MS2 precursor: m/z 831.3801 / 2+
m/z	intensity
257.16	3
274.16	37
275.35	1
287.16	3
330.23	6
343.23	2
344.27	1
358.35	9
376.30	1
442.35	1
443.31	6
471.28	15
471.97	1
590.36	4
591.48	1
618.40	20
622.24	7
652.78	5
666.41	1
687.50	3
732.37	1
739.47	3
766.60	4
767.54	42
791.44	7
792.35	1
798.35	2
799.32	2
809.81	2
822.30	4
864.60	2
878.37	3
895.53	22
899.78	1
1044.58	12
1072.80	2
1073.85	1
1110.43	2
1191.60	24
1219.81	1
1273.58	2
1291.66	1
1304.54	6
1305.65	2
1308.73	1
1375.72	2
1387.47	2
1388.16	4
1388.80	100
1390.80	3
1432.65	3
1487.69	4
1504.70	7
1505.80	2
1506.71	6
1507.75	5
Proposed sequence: [TMT6plex]-GAIFC[Methylthio]PPC[Methylthio]YDVR
P(correct): 0.99
Elemental formula: C70[13C]4H113N16[15N]O18S4
Calculated monoisotopic mass: 1660.7437 Da
Bonds covered: 9 of 11
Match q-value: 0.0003
Source protein: PDZ and LIM domain protein 7 (PDLIM7, Q9NR12)
Residues whose order the peaks leave open: P6-C8
Fragment assignments: y2-NH3 (257.16) | y2 (274.16) | b1 (287.16) | a2 (330.23) | b2 (358.35) | a3 (443.31) | b3 (471.28) | a4 (590.36) | b4 (618.40) | y10²⁺ (652.78) | a5 (739.47) | b5 (767.54) | y7-NH3 (878.37) | y7 (895.53) | y8 (1044.58) | b8 (1110.43) | y9 (1191.60) | b9 (1273.58) | y10 (1304.54) | y10 iso1 (1305.65) | b10 (1388.80) | b11 (1487.69)

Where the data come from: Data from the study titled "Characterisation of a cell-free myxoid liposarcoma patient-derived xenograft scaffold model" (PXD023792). Sample species: Homo sapiens. Sample conditions: material: decellularised tumour scaffold; clinical group: myxoid liposarcoma. enzyme=trypsin. Acquired on Orbitrap Fusion with CID. Fragment tolerance: 0.5 m/z.